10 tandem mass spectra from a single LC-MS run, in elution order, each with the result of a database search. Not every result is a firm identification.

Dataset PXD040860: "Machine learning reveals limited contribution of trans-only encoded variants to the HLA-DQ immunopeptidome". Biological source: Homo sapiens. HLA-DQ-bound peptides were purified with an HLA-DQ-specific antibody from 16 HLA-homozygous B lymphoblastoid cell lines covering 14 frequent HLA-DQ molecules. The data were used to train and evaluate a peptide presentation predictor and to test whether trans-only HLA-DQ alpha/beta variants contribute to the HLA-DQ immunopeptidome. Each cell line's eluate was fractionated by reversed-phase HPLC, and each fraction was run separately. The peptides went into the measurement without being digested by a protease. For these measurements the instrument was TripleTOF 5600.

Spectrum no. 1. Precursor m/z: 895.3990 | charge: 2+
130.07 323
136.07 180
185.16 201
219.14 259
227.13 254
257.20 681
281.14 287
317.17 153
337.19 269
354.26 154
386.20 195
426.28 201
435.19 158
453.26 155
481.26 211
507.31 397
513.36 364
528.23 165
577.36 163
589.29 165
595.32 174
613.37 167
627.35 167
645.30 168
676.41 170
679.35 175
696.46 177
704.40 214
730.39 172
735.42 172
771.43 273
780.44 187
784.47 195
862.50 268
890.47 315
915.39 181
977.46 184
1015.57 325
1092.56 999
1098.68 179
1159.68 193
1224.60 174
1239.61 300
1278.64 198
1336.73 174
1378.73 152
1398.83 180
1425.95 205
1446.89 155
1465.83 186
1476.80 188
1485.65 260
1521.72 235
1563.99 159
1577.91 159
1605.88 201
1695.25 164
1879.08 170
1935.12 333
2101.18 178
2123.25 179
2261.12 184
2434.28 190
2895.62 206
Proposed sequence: TLVRSFWSDMM(+15.99)DSAQ
How sure: 0.45
Could also be: TLVRSFWSDM(+15.99)MDSAQ [0.45]
The fragments leave the site open.
Taxon: Homo sapiens
Peak labels, assuming the first: 704.40 b(6)+; 890.47 b(7)+; 1092.56 b(9)+; 1485.65 b(12)+; 676.41 a(6)+; 862.50 a(7)+

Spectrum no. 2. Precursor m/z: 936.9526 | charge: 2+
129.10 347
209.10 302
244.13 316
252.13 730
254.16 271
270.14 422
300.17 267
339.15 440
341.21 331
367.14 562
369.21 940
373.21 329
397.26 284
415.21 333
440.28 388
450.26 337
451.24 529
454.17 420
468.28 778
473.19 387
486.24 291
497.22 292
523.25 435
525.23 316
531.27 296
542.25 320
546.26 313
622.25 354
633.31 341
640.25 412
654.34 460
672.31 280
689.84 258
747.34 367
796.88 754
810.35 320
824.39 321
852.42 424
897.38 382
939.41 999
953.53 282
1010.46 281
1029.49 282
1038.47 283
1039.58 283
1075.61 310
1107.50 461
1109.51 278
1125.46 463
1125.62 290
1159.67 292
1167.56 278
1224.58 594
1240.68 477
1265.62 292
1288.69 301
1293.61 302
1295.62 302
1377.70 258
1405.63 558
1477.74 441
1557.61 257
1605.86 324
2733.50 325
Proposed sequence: VPTAVWSGGHDWLADVY
How sure: 0.90
Share of listed intensity explained: 17% | Taxon: Homo sapiens
Peak labels: 1405.63 y(12)+; 369.21 b(4)+; 468.28 b(5)+; 1293.61 b(12)+; 1477.74 b(14)+; 796.88 b(15)++; 450.26 b(5)-H2O+

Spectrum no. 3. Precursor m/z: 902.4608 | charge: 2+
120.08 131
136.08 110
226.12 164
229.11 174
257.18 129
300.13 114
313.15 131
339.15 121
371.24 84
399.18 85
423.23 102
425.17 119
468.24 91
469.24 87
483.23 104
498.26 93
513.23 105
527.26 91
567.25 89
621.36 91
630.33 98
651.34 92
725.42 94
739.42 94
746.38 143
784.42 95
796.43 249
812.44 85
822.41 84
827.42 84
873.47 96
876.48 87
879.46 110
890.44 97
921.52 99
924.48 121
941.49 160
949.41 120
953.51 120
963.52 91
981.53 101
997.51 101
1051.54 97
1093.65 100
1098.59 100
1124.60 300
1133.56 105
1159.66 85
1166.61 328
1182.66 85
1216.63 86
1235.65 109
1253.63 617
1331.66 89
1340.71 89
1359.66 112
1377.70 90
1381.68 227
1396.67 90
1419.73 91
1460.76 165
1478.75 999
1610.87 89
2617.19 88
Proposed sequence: LPDPQESIQRAAANFF
How sure: 0.99
Share of listed intensity explained: 35% | Taxon: Bos taurus
Peak labels: 313.15 y(2)+; 924.48 y(8)+; 1124.60 y(10)+; 1253.63 y(11)+; 1381.68 y(12)+; 1478.75 y(13)+; 423.23 b(4)+; 1235.65 b(11)+; 1377.70 b(13)+; 746.38 b(14)++; 567.25 int(PDPQE); 120.08 imm(F)

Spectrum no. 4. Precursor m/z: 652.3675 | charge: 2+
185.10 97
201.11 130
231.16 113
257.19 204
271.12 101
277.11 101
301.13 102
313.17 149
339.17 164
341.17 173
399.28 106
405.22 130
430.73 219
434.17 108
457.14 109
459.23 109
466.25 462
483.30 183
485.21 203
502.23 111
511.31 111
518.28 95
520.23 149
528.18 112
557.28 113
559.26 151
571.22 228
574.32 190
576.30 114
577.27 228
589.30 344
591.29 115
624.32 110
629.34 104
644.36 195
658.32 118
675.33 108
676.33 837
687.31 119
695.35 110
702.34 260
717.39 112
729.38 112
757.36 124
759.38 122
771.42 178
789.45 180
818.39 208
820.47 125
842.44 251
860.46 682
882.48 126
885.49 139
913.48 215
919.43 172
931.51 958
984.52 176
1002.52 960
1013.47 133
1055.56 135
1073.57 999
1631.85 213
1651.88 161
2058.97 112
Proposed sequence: SPTAYGVIAAAAVL
How sure: 0.99
Share of listed intensity explained: 49% | Taxon: Homo sapiens
Peak labels: 520.23 b(5)+; 577.27 b(6)+; 676.33 b(7)+; 860.46 b(9)+; 931.51 b(10)+; 1002.52 b(11)+; 1073.57 b(12)+; 339.17 b(4)-H2O+; 502.23 b(5)-H2O+; 559.26 b(6)-H2O+; 658.32 b(7)-H2O+; 771.42 b(8)-H2O+; 842.44 b(9)-H2O+; 913.48 b(10)-H2O+; 984.52 b(11)-H2O+; 1055.56 b(12)-H2O+; 589.30 int(PTAYGV)

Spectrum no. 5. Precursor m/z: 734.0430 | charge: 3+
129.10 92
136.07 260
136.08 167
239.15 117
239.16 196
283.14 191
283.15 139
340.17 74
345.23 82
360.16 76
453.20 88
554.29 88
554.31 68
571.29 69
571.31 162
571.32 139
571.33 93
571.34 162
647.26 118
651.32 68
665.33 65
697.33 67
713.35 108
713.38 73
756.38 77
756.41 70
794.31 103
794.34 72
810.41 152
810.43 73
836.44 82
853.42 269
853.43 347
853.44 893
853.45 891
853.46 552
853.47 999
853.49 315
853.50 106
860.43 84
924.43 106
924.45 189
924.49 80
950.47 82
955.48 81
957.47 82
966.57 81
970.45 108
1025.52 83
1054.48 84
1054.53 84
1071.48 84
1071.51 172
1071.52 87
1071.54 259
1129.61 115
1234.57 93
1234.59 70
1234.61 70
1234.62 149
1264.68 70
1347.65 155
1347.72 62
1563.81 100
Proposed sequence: NPPPEEFLFYLPGQPEGIR
How sure: 0.90
Share of listed intensity explained: 27% | Taxon: Homo sapiens
Peak labels: 571.32 y(5)+; 756.41 y(7)+; 853.45 y(8)+; 1129.61 y(10)+; 924.45 b(8)+; 1071.51 b(9)+; 1234.57 b(10)+; 1347.65 b(11)+; 554.29 y(5)-NH3+; 647.26 b(6)-NH3+; 794.34 b(7)-NH3+; 1054.48 b(9)-NH3+; 283.14 int(PGQ); 571.29 int(FLFY); 713.35 int(PPEEFL); 136.07 imm(Y)

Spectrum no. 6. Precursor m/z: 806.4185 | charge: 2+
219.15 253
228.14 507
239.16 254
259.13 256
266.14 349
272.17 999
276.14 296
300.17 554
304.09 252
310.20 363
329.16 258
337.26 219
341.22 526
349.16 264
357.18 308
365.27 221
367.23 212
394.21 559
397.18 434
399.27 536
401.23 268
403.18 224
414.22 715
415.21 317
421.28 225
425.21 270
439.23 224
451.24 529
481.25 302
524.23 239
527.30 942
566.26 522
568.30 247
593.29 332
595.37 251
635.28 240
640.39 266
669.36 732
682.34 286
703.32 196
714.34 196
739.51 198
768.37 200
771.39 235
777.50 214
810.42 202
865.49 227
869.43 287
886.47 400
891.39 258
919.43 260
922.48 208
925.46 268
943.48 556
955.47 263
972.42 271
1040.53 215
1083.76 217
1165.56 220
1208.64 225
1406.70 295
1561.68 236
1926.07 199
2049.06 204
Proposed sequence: WINIIMDGPPAQSLG
How sure: 0.90
Share of listed intensity explained: 28%
Peak labels: 669.36 y(7)+; 414.22 b(3)+; 527.30 b(4)+; 640.39 b(5)+; 886.47 b(7)+; 943.48 b(8)+; 1040.53 b(9)+; 1208.64 b(11)+; 869.43 b(7)-NH3+; 925.46 b(8)-H2O+; 1406.70 b(13)-NH3+; 272.17 a(2)+

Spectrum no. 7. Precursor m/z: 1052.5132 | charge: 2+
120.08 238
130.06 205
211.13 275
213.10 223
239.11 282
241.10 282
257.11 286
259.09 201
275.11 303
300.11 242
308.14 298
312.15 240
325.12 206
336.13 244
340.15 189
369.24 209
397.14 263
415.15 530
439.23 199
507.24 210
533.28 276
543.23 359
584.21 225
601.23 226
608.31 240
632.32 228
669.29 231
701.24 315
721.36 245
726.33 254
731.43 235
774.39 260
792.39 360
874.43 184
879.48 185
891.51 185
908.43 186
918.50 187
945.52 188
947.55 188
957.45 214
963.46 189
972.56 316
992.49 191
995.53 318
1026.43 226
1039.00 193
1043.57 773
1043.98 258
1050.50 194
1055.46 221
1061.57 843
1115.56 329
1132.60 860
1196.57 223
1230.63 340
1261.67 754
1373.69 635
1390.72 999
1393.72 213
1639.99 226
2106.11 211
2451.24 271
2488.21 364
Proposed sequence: WPSDDIEEAGIVAREFGVN
How sure: 0.90
Share of listed intensity explained: 32% | Taxon: Homo sapiens
Peak labels: 721.36 y(6)+; 792.39 y(7)+; 1061.57 y(10)+; 1132.60 y(11)+; 1261.67 y(12)+; 601.23 b(5)+; 908.43 b(16)++; 774.39 y(7)-H2O+; 874.43 y(8)-NH3+; 1043.57 y(10)-H2O+; 1373.69 y(13)-NH3+; 1043.98 precursor-NH3++; 415.15 int(PSDD)

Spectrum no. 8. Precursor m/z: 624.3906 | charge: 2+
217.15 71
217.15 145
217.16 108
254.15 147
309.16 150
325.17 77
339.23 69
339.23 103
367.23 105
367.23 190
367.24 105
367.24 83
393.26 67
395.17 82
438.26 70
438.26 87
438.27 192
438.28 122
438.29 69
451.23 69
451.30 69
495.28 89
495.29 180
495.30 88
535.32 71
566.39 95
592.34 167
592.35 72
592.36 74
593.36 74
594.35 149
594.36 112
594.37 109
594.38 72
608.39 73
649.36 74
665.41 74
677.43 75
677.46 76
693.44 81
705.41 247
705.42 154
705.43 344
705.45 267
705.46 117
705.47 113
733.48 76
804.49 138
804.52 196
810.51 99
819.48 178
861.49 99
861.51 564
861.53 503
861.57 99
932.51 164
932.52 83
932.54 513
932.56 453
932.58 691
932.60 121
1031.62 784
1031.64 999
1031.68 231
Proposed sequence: APGVIPGIVGAVVV
How sure: 0.99
Share of listed intensity explained: 30% | Taxon: Homo sapiens
Peak labels: 217.15 y(2)+; 810.51 y(9)+; 438.27 b(5)+; 535.32 b(6)+; 592.34 b(7)+; 705.43 b(8)+; 804.49 b(9)+; 861.51 b(10)+; 932.56 b(11)+; 1031.62 b(12)+; 677.43 a(8)+; 367.23 int(PGVI); 495.29 int(PGIVGA)

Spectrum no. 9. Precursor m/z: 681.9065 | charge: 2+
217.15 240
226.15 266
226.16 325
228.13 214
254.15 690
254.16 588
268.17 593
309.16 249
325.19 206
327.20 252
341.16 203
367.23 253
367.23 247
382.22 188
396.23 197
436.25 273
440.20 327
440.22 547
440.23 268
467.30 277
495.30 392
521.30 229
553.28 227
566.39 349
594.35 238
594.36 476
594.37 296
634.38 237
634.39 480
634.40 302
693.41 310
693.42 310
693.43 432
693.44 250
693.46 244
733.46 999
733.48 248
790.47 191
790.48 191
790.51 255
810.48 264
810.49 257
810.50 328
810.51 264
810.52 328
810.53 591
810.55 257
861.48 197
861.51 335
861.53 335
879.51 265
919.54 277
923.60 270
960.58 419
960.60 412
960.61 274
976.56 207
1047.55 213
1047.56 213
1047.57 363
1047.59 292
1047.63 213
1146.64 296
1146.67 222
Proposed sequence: DAPGVIPGIVGAVVV
How sure: 0.90
Share of listed intensity explained: 10% | Taxon: Homo sapiens
Peak labels: 217.15 y(2)+; 810.51 y(9)+; 923.60 y(10)+; 440.22 b(5)+; 976.56 b(11)+; 1047.59 b(12)+; 1146.64 b(13)+

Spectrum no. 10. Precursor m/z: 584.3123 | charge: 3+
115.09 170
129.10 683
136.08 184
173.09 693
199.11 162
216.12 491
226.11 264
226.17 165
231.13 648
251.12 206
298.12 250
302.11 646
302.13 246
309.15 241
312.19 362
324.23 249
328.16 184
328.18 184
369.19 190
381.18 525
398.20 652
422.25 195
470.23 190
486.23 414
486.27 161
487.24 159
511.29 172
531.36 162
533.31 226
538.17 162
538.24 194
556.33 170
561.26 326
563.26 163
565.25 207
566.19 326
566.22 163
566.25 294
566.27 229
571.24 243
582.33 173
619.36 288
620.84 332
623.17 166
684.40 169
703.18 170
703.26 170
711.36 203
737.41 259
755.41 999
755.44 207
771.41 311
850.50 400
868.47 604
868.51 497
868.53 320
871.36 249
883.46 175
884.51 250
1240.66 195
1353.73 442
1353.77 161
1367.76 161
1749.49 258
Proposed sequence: TPLLMQALPM(+15.99)GALPQGP
How sure: 0.90
Share of listed intensity explained: 27% | Taxon: Homo sapiens
Peak labels: 398.20 y(4)+; 511.29 y(5)+; 582.33 y(6)+; 199.11 b(2)+; 312.19 b(3)+; 755.41 b(7)+; 868.51 b(8)+; 1240.66 b(12)+; 1353.73 b(13)+; 381.18 y(4)-NH3+; 737.41 b(7)-H2O+; 850.50 b(8)-H2O+; 324.23 int(PLL)